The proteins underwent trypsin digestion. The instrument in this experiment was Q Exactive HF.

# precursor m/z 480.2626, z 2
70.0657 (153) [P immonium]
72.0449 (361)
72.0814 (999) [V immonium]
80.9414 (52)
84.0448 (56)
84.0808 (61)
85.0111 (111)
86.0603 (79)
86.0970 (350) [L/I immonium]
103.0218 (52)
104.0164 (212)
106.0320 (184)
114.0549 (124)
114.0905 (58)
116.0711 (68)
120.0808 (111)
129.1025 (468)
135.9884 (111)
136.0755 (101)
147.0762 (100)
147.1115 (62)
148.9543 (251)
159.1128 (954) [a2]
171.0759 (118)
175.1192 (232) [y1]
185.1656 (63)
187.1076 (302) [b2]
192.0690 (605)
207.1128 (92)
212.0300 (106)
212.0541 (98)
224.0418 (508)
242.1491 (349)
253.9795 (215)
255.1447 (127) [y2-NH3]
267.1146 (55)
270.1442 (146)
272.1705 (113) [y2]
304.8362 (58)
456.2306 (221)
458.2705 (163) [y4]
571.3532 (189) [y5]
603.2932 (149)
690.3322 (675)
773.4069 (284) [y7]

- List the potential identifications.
  SVSDLSVPR
Assignment confidence: confident, 99%
Not ruled out: none close